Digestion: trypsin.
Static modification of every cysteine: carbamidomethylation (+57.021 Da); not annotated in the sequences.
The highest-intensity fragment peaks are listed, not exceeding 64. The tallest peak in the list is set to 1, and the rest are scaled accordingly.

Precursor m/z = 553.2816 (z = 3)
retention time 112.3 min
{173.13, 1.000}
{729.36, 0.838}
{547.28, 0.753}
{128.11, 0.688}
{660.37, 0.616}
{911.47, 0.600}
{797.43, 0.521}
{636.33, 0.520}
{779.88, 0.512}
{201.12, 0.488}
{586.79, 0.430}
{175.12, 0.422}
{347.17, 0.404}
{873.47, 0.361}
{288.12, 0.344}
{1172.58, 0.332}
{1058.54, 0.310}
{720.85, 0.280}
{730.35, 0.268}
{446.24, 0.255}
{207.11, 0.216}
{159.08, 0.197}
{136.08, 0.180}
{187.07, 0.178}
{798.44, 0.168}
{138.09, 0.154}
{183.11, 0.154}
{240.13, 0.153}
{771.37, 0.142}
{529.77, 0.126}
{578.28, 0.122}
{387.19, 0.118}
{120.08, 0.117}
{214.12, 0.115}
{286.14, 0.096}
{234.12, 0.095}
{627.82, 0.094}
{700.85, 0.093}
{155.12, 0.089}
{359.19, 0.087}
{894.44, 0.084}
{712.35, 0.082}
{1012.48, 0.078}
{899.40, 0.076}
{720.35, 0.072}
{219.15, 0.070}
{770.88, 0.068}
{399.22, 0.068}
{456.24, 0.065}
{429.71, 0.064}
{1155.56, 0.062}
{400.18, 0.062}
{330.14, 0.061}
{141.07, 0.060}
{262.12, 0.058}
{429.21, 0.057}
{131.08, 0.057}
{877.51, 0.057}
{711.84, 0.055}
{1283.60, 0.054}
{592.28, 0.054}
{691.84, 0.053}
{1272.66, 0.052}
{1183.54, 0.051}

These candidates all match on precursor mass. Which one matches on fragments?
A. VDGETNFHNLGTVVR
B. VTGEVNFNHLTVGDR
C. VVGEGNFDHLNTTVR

Result: B, VTGEVNFNHLTVGDR.

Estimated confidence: 99%
Fragment annotation:
- 175.12: y1
- 347.17: y3
- 446.24: y4
- 547.28: y5
- 660.37: y6
- 797.43: y7
- 399.22: y7++
- 911.47: y8
- 456.24: y8++
- 1058.54: y9
- 529.77: y9++
- 1172.58: y10
- 586.79: y10++
- 636.33: y11++
- 700.85: y12++
- 729.36: y13++
- 779.88: y14++
- 201.12: b2
- 387.19: b4
- 330.14: y3-NH3
- 429.21: y4-NH3
- 894.44: y8-NH3
- 1155.56: y10-NH3
- 578.28: y10-NH3++
- 627.82: y11-NH3++
- 691.84: y12-H2O++
- 720.35: y13-H2O++
- 720.85: y13-NH3++
- 770.88: y14-H2O++
- 771.37: y14-NH3++
- 183.11: b2-H2O
- 240.13: b3-H2O
- 173.13: a2
- 359.19: a4
- 131.08: internal-TG-CO
- 141.07: internal-TG-H2O
- 159.08: internal-TG
- 187.07: internal-GE
- 214.12: internal-VN
- 234.12: internal-NF-CO
- 262.12: internal-NF
- 286.14: internal-GEV
- 288.12: internal-TGE
- 400.18: internal-GEVN
- 120.08: immonium F